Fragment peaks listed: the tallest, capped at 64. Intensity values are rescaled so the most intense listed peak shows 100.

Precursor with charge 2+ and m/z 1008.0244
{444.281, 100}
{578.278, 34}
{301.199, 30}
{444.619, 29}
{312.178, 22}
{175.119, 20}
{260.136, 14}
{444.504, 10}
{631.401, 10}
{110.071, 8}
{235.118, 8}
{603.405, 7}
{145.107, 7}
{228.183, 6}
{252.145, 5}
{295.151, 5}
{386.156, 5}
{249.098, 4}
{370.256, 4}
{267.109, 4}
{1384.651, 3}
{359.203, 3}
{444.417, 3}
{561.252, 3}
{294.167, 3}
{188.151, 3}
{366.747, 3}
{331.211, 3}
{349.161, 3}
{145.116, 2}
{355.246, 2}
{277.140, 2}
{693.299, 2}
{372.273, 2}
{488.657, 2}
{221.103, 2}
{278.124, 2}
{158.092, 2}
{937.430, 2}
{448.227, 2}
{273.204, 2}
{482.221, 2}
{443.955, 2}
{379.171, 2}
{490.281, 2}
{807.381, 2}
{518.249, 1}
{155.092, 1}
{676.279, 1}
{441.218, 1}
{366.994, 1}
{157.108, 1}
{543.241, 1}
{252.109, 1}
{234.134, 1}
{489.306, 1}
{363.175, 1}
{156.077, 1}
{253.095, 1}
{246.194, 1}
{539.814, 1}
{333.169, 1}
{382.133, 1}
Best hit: (+144.10)-DVK(+144.10)PHNVMIDHEHR (99%)
Chemical formula: C81[13C]6H139N27[15N]2O24S
Theoretical neutral mass: 2014.0410 Da
Precursor mass error: -3.4 ppm
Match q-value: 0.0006
Stretches of unproven order: P4-V7, M8-I9
Peaks accounted for: y1 175.12, y2 312.18, y3 441.22, y4 578.28, y5 693.30, y7 937.43, y11 1384.65, b1 260.14, b2 359.20, b3 631.40, b7++ 539.81, y1-H2O 157.11, y1-NH3 158.09, y2-H2O 294.17, y2-NH3 295.15, y4-NH3 561.25, y5-NH3 676.28, a2 331.21, a3 603.41, int. PHN 349.16, int. DHE 382.13, int. PHNV 448.23, Imm-H 110.07

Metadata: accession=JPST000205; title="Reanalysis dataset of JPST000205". The origin of the sample is Homo sapiens. Experimental condition: strain: HCT116; material: cells; health: colorectal cancer; itraq mix: metastatic clone (116, 117) vs non-metastatic parent clone (114, 115). Proteins were digested with trypsin. The instrument in this experiment was LTQ Orbitrap Velos.